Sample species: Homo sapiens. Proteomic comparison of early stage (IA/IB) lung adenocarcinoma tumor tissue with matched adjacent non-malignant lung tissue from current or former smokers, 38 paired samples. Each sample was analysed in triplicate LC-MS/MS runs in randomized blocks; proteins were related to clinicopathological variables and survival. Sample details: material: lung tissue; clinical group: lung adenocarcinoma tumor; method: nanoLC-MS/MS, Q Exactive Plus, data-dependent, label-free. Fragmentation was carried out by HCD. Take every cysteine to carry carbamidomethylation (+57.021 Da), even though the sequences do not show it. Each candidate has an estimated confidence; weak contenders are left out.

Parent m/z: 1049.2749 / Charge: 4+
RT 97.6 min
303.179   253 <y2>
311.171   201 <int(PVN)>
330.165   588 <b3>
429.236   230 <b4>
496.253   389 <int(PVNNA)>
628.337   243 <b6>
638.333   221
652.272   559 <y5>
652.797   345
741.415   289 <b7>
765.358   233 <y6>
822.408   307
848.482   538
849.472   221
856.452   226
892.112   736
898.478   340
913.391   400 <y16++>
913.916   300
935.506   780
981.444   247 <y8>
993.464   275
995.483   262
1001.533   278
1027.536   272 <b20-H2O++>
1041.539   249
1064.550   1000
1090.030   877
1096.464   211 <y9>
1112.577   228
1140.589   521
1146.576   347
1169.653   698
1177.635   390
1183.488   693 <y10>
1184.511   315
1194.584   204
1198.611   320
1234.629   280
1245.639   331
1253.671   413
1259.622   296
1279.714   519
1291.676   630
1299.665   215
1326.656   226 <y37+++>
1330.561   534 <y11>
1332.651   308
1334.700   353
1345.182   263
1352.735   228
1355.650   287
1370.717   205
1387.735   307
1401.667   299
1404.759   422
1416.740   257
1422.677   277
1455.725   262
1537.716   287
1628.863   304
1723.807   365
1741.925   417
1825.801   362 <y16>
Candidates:
#1 TDLVAQLGLASALRPDGEYTLLAPVNNAFSDDTLSM[Oxidation]DQR, probability 90%
Chemical formula: C180H289N49O64S; Monoisotopic mass: 4193.0587 Da; Error: +2.8 ppm; Share of listed intensity explained: 25%; Bond coverage: 13 of 38; Order taken from the database: T1-D2, A5-Q6, G8-A23, P24-A28, D32-T33, S35-D37, Q38-R39